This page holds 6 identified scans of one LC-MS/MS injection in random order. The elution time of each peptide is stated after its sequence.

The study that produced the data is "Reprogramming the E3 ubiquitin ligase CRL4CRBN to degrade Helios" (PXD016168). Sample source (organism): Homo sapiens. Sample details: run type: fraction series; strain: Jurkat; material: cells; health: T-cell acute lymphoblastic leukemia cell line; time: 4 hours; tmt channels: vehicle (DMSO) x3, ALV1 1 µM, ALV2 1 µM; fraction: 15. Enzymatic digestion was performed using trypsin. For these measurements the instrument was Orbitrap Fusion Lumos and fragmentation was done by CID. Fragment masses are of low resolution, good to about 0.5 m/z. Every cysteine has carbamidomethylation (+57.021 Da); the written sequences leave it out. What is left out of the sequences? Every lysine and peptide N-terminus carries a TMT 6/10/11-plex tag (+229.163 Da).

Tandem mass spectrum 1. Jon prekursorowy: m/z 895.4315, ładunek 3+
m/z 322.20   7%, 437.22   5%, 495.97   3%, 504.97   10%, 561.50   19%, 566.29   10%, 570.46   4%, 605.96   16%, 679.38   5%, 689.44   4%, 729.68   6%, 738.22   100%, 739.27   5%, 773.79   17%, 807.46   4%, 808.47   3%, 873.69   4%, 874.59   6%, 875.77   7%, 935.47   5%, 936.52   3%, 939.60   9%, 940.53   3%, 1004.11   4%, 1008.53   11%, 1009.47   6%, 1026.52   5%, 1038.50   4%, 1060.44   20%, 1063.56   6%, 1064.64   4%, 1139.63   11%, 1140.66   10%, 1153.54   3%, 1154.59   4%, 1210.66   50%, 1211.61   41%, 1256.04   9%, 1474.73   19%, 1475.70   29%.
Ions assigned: y2 +FR = 322.20, y3 +D = 437.22, y4 +E = 566.29, y5 +I = 679.38, y6 +Q = 807.46, y7 +Q = 935.47, y8 +Q = 1063.56, y11 +PWQ = 1474.73, y11^2 = 738.22, y12^2 +A = 773.79, y14^2 +SL = 873.69, b7 = 1026.52, b8 +L = 1139.63, b9 +A = 1210.66, b9^2 = 605.96, b16^2 = 1060.44, b19^2 +EDF = 1256.04, b7-H2O = 1008.53, b11-H2O = 1475.70, b14^2 or b6 = 939.60, y7 M+1 = 936.52, y8 M+1 = 1064.64, b8 M+1 = 1140.66, b9 M+1 = 1211.61
Possible sequences: {"NTEDSYSLAPWQQQQIEDFR": 0.99}
Retention time: 146.5 min

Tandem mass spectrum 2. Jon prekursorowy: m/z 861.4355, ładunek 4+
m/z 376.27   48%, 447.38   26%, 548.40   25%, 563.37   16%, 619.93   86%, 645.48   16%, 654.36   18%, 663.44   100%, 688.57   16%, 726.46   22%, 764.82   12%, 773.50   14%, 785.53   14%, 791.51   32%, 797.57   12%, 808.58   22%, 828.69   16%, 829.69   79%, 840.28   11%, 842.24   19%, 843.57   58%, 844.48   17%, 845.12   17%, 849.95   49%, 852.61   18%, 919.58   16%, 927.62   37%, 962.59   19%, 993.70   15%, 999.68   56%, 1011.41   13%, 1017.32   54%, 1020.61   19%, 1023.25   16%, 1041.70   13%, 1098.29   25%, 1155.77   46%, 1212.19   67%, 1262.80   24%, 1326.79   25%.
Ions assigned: y1 +K = 376.27, y2 +A = 447.38, y3 +T = 548.40, y4 +D = 663.44, y5 +Q = 791.51, y6 +Q = 919.58, y7 +T = 1020.61, y16^2 = 1011.41, b9^2 = 563.37, b10^2 +I = 619.93, b13^2 +SPM[Oxidation] = 785.53, b14^2 +E = 849.95, b16^2 +PQ = 962.59, b18^2 +GT = 1041.70, b19^2 +L = 1098.29, b20^2 +D = 1155.77, b21^2 +I = 1212.19, b22^2 +T = 1262.80, b23^2 +Q = 1326.79, y4-H2O = 645.48, y5-H2O = 773.50
Possible sequences: {"TSNHVGNGEISPM[Oxidation]EPQGTLDITQQDTAK": 0.99}
Retention time: 78.6 min

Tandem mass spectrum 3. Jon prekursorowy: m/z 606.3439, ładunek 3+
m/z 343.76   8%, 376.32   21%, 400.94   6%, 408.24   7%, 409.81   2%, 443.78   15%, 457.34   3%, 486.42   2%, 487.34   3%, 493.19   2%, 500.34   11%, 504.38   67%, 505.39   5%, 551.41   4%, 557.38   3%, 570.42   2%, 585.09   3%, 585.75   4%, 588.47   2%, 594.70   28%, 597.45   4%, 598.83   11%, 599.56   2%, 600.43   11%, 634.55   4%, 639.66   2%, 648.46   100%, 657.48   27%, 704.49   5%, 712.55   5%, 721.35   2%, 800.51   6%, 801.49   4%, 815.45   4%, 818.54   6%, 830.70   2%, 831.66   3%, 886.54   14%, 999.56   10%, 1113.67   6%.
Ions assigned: y1 +K = 376.32, y2 +Q = 504.38, y4 +TV = 704.49, y5 +N = 818.54, y5^2 = 409.81, b6 = 815.45, b6^2 = 408.24, b7 +A = 886.54, b7^2 = 443.78, b8 +L = 999.56, b8^2 = 500.34, b9 +N = 1113.67, b9^2 = 557.38, y2-H2O = 486.42, y5-H2O = 800.51, y6-H2O^2 = 457.34, b10-H2O^2 = 598.83, b11-H2O^2 = 648.46, b12-H2O^2 = 712.55, precursor-H2O^3 = 600.43, y2 M+1 = 505.39
Possible sequences: {"QEGEAAALNTVQK": 0.99}
Retention time: 52.8 min

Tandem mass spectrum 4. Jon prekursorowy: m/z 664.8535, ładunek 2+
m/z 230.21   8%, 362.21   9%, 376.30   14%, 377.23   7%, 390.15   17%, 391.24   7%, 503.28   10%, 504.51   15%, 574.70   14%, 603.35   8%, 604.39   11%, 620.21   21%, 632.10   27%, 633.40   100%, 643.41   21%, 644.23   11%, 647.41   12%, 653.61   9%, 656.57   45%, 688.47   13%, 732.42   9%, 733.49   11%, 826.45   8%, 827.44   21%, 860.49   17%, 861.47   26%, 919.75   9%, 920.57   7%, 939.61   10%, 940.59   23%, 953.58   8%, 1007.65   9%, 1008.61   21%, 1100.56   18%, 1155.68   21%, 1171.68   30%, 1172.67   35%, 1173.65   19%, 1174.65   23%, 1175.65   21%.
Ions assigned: y6 = 826.45, y7 +I = 939.61, b1 +C = 390.15, b2 +I = 503.28, b3 +T = 604.39, b4 +Q = 732.42, b5 +Q = 860.49, b6 +F = 1007.65, a1 = 362.21
Possible sequences: {"CITQQFFR": 0.99}
Retention time: 96.3 min

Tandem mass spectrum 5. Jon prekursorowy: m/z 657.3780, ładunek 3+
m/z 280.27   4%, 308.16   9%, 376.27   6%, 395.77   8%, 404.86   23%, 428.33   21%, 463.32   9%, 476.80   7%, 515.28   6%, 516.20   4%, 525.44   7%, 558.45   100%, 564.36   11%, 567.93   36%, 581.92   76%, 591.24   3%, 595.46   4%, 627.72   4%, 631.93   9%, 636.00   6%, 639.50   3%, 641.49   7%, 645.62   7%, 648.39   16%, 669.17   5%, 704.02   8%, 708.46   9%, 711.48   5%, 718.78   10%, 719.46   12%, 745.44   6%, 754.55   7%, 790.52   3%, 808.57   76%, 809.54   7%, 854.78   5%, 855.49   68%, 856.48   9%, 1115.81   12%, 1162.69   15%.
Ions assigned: y1 +K = 376.27, y2 +S = 463.32, y3 +T = 564.36, y4 +F = 711.48, y5 +P = 808.57, y5^2 = 404.86, y8 +PPL = 1115.81, y8^2 = 558.45, y9^2 +M[Oxidation] = 631.93, b3 +HDI = 595.46, b4 +I = 708.46, b5 +M[Oxidation] = 855.49, b5^2 = 428.33, b6^2 +P = 476.80, b7^2 +P = 525.44, b8 +L = 1162.69, b8^2 = 581.92, b10^2 +PF = 704.02, b11^2 +T = 754.55, y5-H2O = 790.52, y5 M+1 = 809.54, b5 M+1 = 856.48
Possible sequences: {"HDIIM[Oxidation]PPLPFTSK": 0.99}
Retention time: 137.6 min

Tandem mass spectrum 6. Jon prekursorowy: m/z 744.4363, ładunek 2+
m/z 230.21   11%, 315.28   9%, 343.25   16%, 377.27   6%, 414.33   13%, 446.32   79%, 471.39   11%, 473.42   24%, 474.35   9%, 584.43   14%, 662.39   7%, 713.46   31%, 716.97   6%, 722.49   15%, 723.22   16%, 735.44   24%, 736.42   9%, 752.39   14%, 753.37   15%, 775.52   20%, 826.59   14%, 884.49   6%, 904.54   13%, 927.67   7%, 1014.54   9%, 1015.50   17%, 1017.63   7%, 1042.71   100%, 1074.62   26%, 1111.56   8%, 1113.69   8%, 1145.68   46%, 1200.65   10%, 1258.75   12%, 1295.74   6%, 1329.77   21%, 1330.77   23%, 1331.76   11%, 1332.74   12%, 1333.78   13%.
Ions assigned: y4 = 446.32, y6 +TD = 662.39, y7 +L = 775.52, y8 +E = 904.54, y9 +L = 1017.63, y10 +G = 1074.62, y11 +A = 1145.68, b1 +L = 343.25, b2 +A = 414.33, b3 +G = 471.39, b4 +L = 584.43, b5 +E = 713.46, b6 +L = 826.59, b7 +T = 927.67, b8 +D = 1042.71, b9 +A = 1113.69, b10 +S = 1200.65, b11-H2O = 1295.74, a1 = 315.28, precursor-H2O^2 = 735.44
Possible sequences: {"LAGLELTDASLR": 0.99}
Retention time: 138.5 min